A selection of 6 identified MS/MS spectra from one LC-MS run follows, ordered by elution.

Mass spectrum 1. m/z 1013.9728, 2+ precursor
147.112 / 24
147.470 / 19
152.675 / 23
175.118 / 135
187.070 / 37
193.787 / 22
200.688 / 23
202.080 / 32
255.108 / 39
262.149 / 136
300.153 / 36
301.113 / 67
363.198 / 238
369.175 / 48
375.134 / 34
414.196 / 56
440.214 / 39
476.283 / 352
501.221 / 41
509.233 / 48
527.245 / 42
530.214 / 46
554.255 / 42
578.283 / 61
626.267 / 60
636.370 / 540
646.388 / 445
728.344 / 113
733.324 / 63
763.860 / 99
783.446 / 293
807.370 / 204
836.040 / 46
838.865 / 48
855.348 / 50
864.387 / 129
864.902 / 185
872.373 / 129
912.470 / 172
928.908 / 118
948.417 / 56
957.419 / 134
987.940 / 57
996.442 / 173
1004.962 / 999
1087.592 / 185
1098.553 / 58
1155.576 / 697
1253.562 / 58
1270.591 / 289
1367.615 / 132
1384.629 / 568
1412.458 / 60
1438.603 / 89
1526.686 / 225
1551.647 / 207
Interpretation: LGENSAANDGGEEHGIITSR
Probability correct: 99%
Calculated mass: 2025.9352 Da | Backbone bonds with an ion: 18 of 19
Fragment annotation:
147.112 / 24 ?
147.470 / 19 ?
152.675 / 23 ?
175.118 / 135 y1
187.070 / 37 GE internal
193.787 / 22 ?
200.688 / 23 ?
202.080 / 32 NS internal
255.108 / 39 ?
262.149 / 136 y2
300.153 / 36 b3
301.113 / 67 GEN internal
363.198 / 238 y3
369.175 / 48 ?
375.134 / 34 ?
414.196 / 56 b4
440.214 / 39 ?
476.283 / 352 y4
501.221 / 41 b5
509.233 / 48 ?
527.245 / 42 ?
530.214 / 46 ?
554.255 / 42 b6-18
578.283 / 61 y11(2+)
626.267 / 60 b7-17
636.370 / 540 ?
646.388 / 445 y6
728.344 / 113 y14(2+)
733.324 / 63 ?
763.860 / 99 y15(2+)
783.446 / 293 y7
807.370 / 204 y16(2+)
836.040 / 46 ?
838.865 / 48 ?
855.348 / 50 b9-17
864.387 / 129 y17(2+)
864.902 / 185 ?
872.373 / 129 b9
912.470 / 172 y8
928.908 / 118 y18(2+)
948.417 / 56 y19-18(2+)
957.419 / 134 y19(2+)
987.940 / 57 ?
996.442 / 173 ?
1004.962 / 999 p-18(2+)
1087.592 / 185 ?
1098.553 / 58 y10
1155.576 / 697 y11
1253.562 / 58 y12-17
1270.591 / 289 y12
1367.615 / 132 y13-17
1384.629 / 568 y13
1412.458 / 60 ?
1438.603 / 89 b15
1526.686 / 225 y15
1551.647 / 207 b16

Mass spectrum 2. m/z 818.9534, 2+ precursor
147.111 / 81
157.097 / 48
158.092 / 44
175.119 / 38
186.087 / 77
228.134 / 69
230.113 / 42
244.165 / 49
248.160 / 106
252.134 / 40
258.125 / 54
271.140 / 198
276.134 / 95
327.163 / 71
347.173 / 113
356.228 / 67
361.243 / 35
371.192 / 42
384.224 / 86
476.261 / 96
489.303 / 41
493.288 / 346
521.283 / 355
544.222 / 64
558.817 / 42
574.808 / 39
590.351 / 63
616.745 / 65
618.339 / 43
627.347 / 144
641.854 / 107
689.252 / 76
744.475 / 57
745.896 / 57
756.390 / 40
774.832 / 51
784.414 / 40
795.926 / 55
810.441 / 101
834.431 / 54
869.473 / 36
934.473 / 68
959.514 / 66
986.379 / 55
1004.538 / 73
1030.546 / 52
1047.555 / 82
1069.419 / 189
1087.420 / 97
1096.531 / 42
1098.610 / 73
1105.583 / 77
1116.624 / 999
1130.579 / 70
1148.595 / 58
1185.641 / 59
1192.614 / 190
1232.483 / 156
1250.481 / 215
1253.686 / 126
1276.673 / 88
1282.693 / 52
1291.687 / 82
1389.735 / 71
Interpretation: GVNLHPQTSLTQLTK
Probability correct: 99%
Calculated mass: 1635.8944 Da | Backbone bonds with an ion: 11 of 14
Fragment annotation:
147.111 / 81 y1
157.097 / 48 b2
158.092 / 44 ?
175.119 / 38 ?
186.087 / 77 ?
228.134 / 69 NL internal
230.113 / 42 QT internal
244.165 / 49 ?
248.160 / 106 y2
252.134 / 40 ?
258.125 / 54 ?
271.140 / 198 b3
276.134 / 95 ?
327.163 / 71 ?
347.173 / 113 ?
356.228 / 67 a4
361.243 / 35 y3
371.192 / 42 ?
384.224 / 86 b4
476.261 / 96 LHPQ internal
489.303 / 41 y4
493.288 / 346 a5
521.283 / 355 b5
544.222 / 64 ?
558.817 / 42 y10(2+)
574.808 / 39 b11(2+)
590.351 / 63 y5
616.745 / 65 ?
618.339 / 43 b6
627.347 / 144 y11(2+)
641.854 / 107 ?
689.252 / 76 ?
744.475 / 57 ?
745.896 / 57 b14(2+)
756.390 / 40 ?
774.832 / 51 ?
784.414 / 40 ?
795.926 / 55 ?
810.441 / 101 p-17(2+)
834.431 / 54 ?
869.473 / 36 ?
934.473 / 68 b9
959.514 / 66 ?
986.379 / 55 ?
1004.538 / 73 ?
1030.546 / 52 ?
1047.555 / 82 b10
1069.419 / 189 ?
1087.420 / 97 ?
1096.531 / 42 ?
1098.610 / 73 y10-18
1105.583 / 77 ?
1116.624 / 999 y10
1130.579 / 70 ?
1148.595 / 58 b11
1185.641 / 59 ?
1192.614 / 190 ?
1232.483 / 156 ?
1250.481 / 215 ?
1253.686 / 126 y11
1276.673 / 88 b12
1282.693 / 52 ?
1291.687 / 82 ?
1389.735 / 71 b13

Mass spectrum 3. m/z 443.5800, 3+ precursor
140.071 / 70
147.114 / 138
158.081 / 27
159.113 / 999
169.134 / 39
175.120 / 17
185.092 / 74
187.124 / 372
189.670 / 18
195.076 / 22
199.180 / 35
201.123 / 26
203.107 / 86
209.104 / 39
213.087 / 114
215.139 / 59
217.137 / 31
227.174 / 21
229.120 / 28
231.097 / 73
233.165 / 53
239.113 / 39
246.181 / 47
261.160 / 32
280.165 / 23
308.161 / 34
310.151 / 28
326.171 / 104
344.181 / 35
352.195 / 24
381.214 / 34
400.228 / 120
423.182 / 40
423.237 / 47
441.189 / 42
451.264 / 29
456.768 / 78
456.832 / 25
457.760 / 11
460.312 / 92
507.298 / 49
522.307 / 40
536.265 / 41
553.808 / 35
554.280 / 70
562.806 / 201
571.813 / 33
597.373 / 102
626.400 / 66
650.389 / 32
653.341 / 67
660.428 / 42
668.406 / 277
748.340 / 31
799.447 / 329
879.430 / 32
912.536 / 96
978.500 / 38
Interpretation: SVETLMAHTIVK
Probability correct: 99%
Calculated mass: 1327.7170 Da | Backbone bonds with an ion: 9 of 11
Fragment annotation:
140.071 / 70 ?
147.114 / 138 y1
158.081 / 27 ?
159.113 / 999 a2
169.134 / 39 ?
175.120 / 17 ?
185.092 / 74 ?
187.124 / 372 ?
189.670 / 18 ?
195.076 / 22 ?
199.180 / 35 ?
201.123 / 26 VE-28 internal
203.107 / 86 ?
209.104 / 39 AH internal
213.087 / 114 ET-18 internal
215.139 / 59 TL internal
217.137 / 31 ?
227.174 / 21 ?
229.120 / 28 VE internal
231.097 / 73 ET internal
233.165 / 53 ?
239.113 / 39 HT internal
246.181 / 47 y2
261.160 / 32 ?
280.165 / 23 ?
308.161 / 34 ?
310.151 / 28 AHT internal
326.171 / 104 ETL-18 internal
344.181 / 35 ETL internal
352.195 / 24 HTI internal
381.214 / 34 ?
400.228 / 120 y7(2+)
423.182 / 40 ?
423.237 / 47 AHTI internal
441.189 / 42 MAHT internal
451.264 / 29 HTIV internal
456.768 / 78 y8(2+)
456.832 / 25 ?
457.760 / 11 ?
460.312 / 92 y4
507.298 / 49 y9(2+)
522.307 / 40 ?
536.265 / 41 ?
553.808 / 35 ?
554.280 / 70 ?
562.806 / 201 y10-18(2+)
571.813 / 33 y10(2+)
597.373 / 102 y5
626.400 / 66 ?
650.389 / 32 y6-18
653.341 / 67 ?
660.428 / 42 ?
668.406 / 277 y6
748.340 / 31 ?
799.447 / 329 y7
879.430 / 32 ?
912.536 / 96 y8
978.500 / 38 ?

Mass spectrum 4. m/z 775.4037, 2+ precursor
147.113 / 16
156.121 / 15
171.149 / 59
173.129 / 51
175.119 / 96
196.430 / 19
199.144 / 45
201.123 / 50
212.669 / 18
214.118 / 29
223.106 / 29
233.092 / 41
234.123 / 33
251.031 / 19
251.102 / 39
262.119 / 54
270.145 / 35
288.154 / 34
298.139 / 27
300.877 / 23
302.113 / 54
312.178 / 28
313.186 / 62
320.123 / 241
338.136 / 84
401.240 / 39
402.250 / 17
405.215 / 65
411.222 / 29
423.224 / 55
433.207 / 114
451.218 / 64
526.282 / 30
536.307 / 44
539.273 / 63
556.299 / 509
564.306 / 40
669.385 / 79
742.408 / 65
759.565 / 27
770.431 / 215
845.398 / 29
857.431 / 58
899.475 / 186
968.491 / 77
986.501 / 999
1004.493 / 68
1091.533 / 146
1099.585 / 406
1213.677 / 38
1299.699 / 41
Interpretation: YSSLISETIPFHR
Probability correct: 99%
Calculated mass: 1548.7936 Da | Backbone bonds with an ion: 10 of 12
Fragment annotation:
147.113 / 16 ?
156.121 / 15 ?
171.149 / 59 ?
173.129 / 51 SL-28 internal
175.119 / 96 y1
196.430 / 19 ?
199.144 / 45 ?
201.123 / 50 SL internal
212.669 / 18 ?
214.118 / 29 ?
223.106 / 29 a2
233.092 / 41 b2-18
234.123 / 33 ?
251.031 / 19 ?
251.102 / 39 b2
262.119 / 54 ?
270.145 / 35 SSL-18 internal
288.154 / 34 SSL internal
298.139 / 27 ?
300.877 / 23 ?
302.113 / 54 ?
312.178 / 28 y2
313.186 / 62 ?
320.123 / 241 b3-18
338.136 / 84 b3
401.240 / 39 SSLI internal
402.250 / 17 ?
405.215 / 65 ?
411.222 / 29 ?
423.224 / 55 a4
433.207 / 114 b4-18
451.218 / 64 b4
526.282 / 30 ?
536.307 / 44 a5
539.273 / 63 y4-17
556.299 / 509 y4
564.306 / 40 b5
669.385 / 79 y5
742.408 / 65 ?
759.565 / 27 ?
770.431 / 215 y6
845.398 / 29 ?
857.431 / 58 ?
899.475 / 186 y7
968.491 / 77 y8-18
986.501 / 999 y8
1004.493 / 68 ?
1091.533 / 146 ?
1099.585 / 406 y9
1213.677 / 38 ?
1299.699 / 41 y11
Probably co-isolated: VVNFSFDGQPAELK (2+, m/z 775.90): 147.113 -> y1, 199.144 -> b2, 313.186 -> b3, 742.408 -> y7, 857.431 -> y8, 1091.533 -> y10

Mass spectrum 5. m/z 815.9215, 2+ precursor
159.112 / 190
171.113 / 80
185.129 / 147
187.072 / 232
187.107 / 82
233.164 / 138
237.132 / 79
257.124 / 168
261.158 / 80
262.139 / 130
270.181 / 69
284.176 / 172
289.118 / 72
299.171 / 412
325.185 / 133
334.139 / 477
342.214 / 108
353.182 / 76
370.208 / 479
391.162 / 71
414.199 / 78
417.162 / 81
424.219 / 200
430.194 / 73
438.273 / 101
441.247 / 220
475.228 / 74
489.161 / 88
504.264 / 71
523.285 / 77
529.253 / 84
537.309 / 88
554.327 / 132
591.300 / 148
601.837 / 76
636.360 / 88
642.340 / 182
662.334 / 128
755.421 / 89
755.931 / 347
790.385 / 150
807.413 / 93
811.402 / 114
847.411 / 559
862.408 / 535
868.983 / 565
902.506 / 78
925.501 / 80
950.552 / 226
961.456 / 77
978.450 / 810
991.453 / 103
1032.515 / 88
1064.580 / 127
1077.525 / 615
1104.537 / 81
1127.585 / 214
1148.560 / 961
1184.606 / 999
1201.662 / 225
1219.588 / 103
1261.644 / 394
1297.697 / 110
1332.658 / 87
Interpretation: IANALAVMGQASLEDK
Probability correct: 90%
Calculated mass: 1629.8396 Da | Backbone bonds with an ion: 12 of 15
Fragment annotation:
159.112 / 190 ?
171.113 / 80 AV internal
185.129 / 147 b2
187.072 / 232 ?
187.107 / 82 ?
233.164 / 138 ?
237.132 / 79 ?
257.124 / 168 ANA internal
261.158 / 80 ?
262.139 / 130 y2
270.181 / 69 ?
284.176 / 172 ?
289.118 / 72 ?
299.171 / 412 b3
325.185 / 133 ?
334.139 / 477 ?
342.214 / 108 a4
353.182 / 76 b4-17
370.208 / 479 b4
391.162 / 71 ?
414.199 / 78 ?
417.162 / 81 ?
424.219 / 200 ?
430.194 / 73 ?
438.273 / 101 ?
441.247 / 220 ?
475.228 / 74 ?
489.161 / 88 ?
504.264 / 71 y4
523.285 / 77 ?
529.253 / 84 ?
537.309 / 88 b6-17
554.327 / 132 b6
591.300 / 148 y5
601.837 / 76 ?
636.360 / 88 ?
642.340 / 182 ?
662.334 / 128 y6
755.421 / 89 ?
755.931 / 347 ?
790.385 / 150 y7
807.413 / 93 p-17(2+)
811.402 / 114 ?
847.411 / 559 y8
862.408 / 535 ?
868.983 / 565 ?
902.506 / 78 ?
925.501 / 80 ?
950.552 / 226 ?
961.456 / 77 ?
978.450 / 810 y9
991.453 / 103 ?
1032.515 / 88 ?
1064.580 / 127 ?
1077.525 / 615 y10
1104.537 / 81 ?
1127.585 / 214 b12
1148.560 / 961 y11
1184.606 / 999 ?
1201.662 / 225 ?
1219.588 / 103 ?
1261.644 / 394 y12
1297.697 / 110 ?
1332.658 / 87 ?

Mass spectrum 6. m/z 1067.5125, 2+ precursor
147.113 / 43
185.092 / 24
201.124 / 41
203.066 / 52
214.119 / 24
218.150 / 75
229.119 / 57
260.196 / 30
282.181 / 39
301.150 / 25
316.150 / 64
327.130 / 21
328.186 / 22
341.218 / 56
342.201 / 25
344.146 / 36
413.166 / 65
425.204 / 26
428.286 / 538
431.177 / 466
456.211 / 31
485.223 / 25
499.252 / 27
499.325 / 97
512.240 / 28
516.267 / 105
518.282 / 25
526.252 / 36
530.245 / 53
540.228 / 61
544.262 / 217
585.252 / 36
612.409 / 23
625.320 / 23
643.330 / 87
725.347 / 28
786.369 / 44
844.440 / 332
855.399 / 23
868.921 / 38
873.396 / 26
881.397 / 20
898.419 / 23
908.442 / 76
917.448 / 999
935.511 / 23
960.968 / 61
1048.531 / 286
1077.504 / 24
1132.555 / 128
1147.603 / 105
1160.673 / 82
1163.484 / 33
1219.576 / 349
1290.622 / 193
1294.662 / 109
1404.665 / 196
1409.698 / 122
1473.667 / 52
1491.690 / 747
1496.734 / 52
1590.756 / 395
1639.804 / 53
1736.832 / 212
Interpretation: VNSPPTEDFVGFPTQEEIK
Probability correct: 90%
Calculated mass: 2133.0266 Da | Backbone bonds with an ion: 12 of 18
Fragment annotation:
147.113 / 43 y1
185.092 / 24 ?
201.124 / 41 ?
203.066 / 52 ?
214.119 / 24 b2
218.150 / 75 ?
229.119 / 57 ?
260.196 / 30 y2
282.181 / 39 ?
301.150 / 25 b3
316.150 / 64 ?
327.130 / 21 ?
328.186 / 22 ?
341.218 / 56 ?
342.201 / 25 ?
344.146 / 36 ?
413.166 / 65 ?
425.204 / 26 PPTE internal
428.286 / 538 ?
431.177 / 466 ?
456.211 / 31 PTQE internal
485.223 / 25 ?
499.252 / 27 ?
499.325 / 97 ?
512.240 / 28 ?
516.267 / 105 ?
518.282 / 25 y4
526.252 / 36 ?
530.245 / 53 ?
540.228 / 61 PPTED internal
544.262 / 217 ?
585.252 / 36 PTQEE internal
612.409 / 23 ?
625.320 / 23 ?
643.330 / 87 ?
725.347 / 28 b7
786.369 / 44 ?
844.440 / 332 y7
855.399 / 23 ?
868.921 / 38 y15(2+)
873.396 / 26 ?
881.397 / 20 ?
898.419 / 23 ?
908.442 / 76 y16-18(2+)
917.448 / 999 y16(2+)
935.511 / 23 ?
960.968 / 61 y17(2+)
1048.531 / 286 y9
1077.504 / 24 ?
1132.555 / 128 ?
1147.603 / 105 y10
1160.673 / 82 ?
1163.484 / 33 ?
1219.576 / 349 ?
1290.622 / 193 ?
1294.662 / 109 y11
1404.665 / 196 ?
1409.698 / 122 y12
1473.667 / 52 ?
1491.690 / 747 ?
1496.734 / 52 ?
1590.756 / 395 ?
1639.804 / 53 y14
1736.832 / 212 y15

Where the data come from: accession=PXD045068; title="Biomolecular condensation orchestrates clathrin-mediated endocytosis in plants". Sample species: Arabidopsis thaliana. Conditions of this sample: strain: PSB-D; material: cell suspension culture. Proteins were digested with trypsin. Instrument = Q Exactive.